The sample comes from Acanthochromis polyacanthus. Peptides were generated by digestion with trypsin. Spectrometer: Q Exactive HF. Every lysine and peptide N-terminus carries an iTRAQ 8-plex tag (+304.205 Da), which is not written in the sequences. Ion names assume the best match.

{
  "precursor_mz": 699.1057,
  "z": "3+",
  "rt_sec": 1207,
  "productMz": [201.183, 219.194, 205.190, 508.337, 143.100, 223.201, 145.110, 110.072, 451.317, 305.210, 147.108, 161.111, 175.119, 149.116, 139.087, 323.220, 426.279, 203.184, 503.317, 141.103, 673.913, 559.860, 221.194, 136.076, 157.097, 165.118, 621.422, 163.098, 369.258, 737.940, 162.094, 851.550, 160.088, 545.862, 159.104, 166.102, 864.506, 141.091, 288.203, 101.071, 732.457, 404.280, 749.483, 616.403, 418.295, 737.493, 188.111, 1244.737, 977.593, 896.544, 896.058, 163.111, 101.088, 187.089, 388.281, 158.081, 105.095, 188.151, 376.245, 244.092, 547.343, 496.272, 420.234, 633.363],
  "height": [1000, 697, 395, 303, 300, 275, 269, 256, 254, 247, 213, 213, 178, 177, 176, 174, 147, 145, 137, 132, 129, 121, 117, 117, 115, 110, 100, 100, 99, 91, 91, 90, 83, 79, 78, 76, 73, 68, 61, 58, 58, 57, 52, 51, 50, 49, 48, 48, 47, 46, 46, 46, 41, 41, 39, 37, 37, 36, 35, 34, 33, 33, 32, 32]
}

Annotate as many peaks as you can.
451.317	y1 +K
508.337	y2 +G
621.422	y3 +I
749.483	y4 +Q
864.506	y5 +D
977.593	y6 +L
1244.737	y9 +PGL
369.258	b1(2+) +K
851.550	b2 +N
426.279	b2(2+)
503.317	b4(2+) +PG
559.860	b5(2+) +L
616.403	b6(2+) +L
673.913	b7(2+) +D
737.940	b8(2+) +Q
732.457	y4-NH3
496.272	int. PGLLD
101.071	Q immonium
305.210	tag ion

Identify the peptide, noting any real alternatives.
KNPGLLDQIGK (confidence 99%)